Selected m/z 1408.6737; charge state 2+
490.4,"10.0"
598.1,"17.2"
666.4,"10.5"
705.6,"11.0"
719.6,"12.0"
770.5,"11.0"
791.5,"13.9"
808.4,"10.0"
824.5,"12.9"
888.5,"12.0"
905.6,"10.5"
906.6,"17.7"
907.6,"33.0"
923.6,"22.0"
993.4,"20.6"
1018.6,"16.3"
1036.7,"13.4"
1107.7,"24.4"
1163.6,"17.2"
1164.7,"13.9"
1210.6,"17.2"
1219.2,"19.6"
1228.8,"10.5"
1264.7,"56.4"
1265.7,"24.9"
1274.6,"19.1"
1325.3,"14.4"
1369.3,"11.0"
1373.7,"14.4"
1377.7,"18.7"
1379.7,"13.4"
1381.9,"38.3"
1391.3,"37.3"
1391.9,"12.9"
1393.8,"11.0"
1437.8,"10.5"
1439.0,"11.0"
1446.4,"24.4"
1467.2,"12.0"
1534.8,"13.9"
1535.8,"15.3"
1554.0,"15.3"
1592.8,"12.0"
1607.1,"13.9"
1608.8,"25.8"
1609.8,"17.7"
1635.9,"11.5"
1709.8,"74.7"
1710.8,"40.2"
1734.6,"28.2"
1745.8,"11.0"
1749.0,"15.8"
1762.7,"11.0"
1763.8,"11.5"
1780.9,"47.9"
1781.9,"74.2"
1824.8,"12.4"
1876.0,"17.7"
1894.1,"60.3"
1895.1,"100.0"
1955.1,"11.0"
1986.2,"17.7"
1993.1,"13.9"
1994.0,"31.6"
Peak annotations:
791.5 → y7
824.5 → b8
888.5 → y8-H2O
905.6 → b9-H2O
906.6 → b9-NH3 or y8
923.6 → b9
993.4 → y9
1018.6 → b10-H2O
1036.7 → b10
1107.7 → b11
1163.6 → y11
1164.7 → y11+i
1264.7 → y12
1265.7 → y12+i
1379.7 → y13
1437.8 → b14
1439.0 → b14+i
1534.8 → b15-H2O
1535.8 → b15-NH3
1608.8 → y15
1609.8 → y15+i
1635.9 → b16-H2O
1709.8 → y16
1780.9 → y17
1894.1 → y18
1993.1 → y19
Likeliest peptide: APTTPENLVLATNDDTGLSDSDNITNK
Posterior probability: 90%
Modifications: none
Molecular formula: C116H190N32O49
Mass error: -1.1 ppm
Bond coverage: 10 of 26
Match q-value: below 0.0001
Measured neutral mass: 2815.333 Da
Residues the ladder does not order: A1-L8, N13-D14, G17-L18, S19-D20, S21-K27

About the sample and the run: Organisms in this study: Bathymodiolus thermophilus and Bathymodiolus azoricus. Experimental condition: material: gill tissue. Digestion of the proteins employed trypsin. The fragment scans are low resolution (about ±0.5 m/z).